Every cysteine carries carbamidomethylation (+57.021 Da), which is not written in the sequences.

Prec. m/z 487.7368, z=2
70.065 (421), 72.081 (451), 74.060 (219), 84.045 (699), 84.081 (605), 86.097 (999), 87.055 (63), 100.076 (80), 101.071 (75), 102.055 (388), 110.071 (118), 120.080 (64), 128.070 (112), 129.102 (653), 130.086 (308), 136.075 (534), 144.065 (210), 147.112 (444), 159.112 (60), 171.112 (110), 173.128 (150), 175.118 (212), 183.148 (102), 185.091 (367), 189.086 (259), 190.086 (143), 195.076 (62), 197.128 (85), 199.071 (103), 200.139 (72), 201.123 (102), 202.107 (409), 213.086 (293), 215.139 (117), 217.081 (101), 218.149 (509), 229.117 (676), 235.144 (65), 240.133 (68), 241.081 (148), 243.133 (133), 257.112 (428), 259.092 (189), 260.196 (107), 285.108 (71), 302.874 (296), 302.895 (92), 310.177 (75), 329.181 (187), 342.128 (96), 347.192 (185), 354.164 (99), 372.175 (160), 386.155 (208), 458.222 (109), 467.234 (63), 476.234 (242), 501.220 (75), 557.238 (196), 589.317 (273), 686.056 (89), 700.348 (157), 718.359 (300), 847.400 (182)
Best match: (+26)-TEELEEAK (fairly high)
Modifications: an acetaldehyde adduct on the N-terminus; Theoretical neutral mass: 973.4604 Da; Precursor error: -1.4 ppm; Cleavages seen: 7 of 7; Neutral mass: 973.459 Da
Fragment ions:
74.060	T immonium
84.045	E-H2O immonium
84.081	K-NH3 immonium
86.097	L/I immonium
100.076	a1
102.055	E immonium
128.070	b1
129.102	y1-H2O
130.086	y1-NH3
147.112	y1
200.139	y2-H2O
201.123	y2-NH3
218.149	y2
229.117	a2
257.112	b2
329.181	y3-H2O
347.192	y3
354.164	internal EEL-H2O
372.175	internal EEL
386.155	b3
458.222	y4-H2O
476.234	y4
501.220	internal EELE
589.317	y5
700.348	y6-H2O
718.359	y6
847.400	y7

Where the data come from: This one is from Mus musculus. The sample: genotype: wild type; treatment: anti-MCCA antibody pull-down. Protein cleavage by trypsin. Instrument: Q Exactive; fragmentation: HCD.